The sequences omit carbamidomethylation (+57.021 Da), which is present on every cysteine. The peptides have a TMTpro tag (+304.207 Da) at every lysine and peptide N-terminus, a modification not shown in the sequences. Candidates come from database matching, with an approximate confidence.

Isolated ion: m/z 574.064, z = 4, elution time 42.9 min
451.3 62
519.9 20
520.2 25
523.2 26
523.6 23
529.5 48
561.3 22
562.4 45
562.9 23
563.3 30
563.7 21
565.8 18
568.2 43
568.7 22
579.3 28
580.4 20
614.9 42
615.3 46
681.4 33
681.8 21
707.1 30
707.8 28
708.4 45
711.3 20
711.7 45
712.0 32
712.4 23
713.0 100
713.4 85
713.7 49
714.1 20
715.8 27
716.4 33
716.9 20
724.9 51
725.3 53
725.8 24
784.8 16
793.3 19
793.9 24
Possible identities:
* STNREQDLLSHEQK, probability 99%
PTMs: only the fixed ones; Formula: C84[13C]14H163N25[15N]4O33; Calculated mass: 2292.2319 Da; Matched intensity: 26%; Backbone bonds with an ion: 5 of 13; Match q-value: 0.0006
Assignments: {"y(1)": 451.3, "b(10)^2": 725.3, "b(11)^3": 529.5, "y(3)": 708.4, "b(7)^2": 568.2, "b(9)^2": 681.4, "y(2) or a(3)": 579.3, "y(2)-H2O": 561.3, "b(11)^2": 793.3}

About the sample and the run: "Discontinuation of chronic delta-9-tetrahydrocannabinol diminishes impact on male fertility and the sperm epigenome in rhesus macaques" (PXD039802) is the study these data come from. Sample from Macaca mulatta. Sample conditions: run type: fraction series; material: seminal fluid; mixed conditions: pre-THC, moderate THC, heavy THC and post-discontinuation samples plus pooled reference. The sample was digested using trypsin. The experiment used Orbitrap Fusion as its mass spectrometer. Fragment tolerance: 0.5 m/z.